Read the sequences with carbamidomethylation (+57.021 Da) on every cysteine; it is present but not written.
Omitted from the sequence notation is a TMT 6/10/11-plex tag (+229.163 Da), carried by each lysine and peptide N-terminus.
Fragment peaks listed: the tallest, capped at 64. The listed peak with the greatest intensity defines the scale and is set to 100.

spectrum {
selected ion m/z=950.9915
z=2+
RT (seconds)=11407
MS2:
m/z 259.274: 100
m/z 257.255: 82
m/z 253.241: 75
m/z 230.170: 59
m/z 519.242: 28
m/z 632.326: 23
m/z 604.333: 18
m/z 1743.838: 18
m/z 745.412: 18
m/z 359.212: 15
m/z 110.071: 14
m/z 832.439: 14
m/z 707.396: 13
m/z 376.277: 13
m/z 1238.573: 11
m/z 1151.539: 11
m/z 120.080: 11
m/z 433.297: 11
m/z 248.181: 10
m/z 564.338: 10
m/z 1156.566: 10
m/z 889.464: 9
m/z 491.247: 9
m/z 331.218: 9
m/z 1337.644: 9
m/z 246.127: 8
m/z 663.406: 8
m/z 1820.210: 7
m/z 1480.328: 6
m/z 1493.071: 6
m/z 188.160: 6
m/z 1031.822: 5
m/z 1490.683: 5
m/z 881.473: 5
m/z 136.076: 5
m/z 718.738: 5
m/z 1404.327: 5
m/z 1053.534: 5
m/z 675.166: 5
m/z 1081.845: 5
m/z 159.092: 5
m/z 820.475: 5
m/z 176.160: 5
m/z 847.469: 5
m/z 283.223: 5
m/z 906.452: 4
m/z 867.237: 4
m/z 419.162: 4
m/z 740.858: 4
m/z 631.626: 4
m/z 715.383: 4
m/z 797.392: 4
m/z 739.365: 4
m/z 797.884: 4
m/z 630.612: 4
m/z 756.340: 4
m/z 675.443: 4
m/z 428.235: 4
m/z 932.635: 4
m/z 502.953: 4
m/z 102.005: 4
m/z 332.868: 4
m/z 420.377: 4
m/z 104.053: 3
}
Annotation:
* 230.170 = whole tag
* 519.242 = b2+
* 632.326 = b3+
* 604.333 = a3+
* 745.412 = b4+
* 359.212 = b1+
* 832.439 = b5+
* 376.277 = y1+
* 1238.573 = b9+
* 1151.539 = b8+
* 433.297 = y2+
* 564.338 = y3+
* 1156.566 = y9+
* 889.464 = b6+
* 491.247 = a2+
* 331.218 = a1+
* 1337.644 = b10+
* 663.406 = y4+
* 881.473 = y6+
* 104.053 = imm(M)
Proposed peptide: ECIISGMMSVMGK [99%]
PTMs: only the fixed ones
Elemental formula: C74[13C]8H143N17[15N]2O23S4
Calculated mass: 1899.9696 Da
Protein's organism: Mytilus galloprovincialis
Stretches of unproven order: none

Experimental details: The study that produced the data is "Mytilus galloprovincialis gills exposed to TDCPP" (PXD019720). The sample was prepared from Mytilus galloprovincialis. Conditions of this sample: run type: fraction series; material: gills; mixed conditions: control, solvent control (acetone) and TDCPP 10 µg/L at 7 and 28 days; extract: high pH reversed-phase peptide fraction; fraction: fraction 8. The peptides result from digestion with trypsin. Which instrument? LTQ Orbitrap Elite.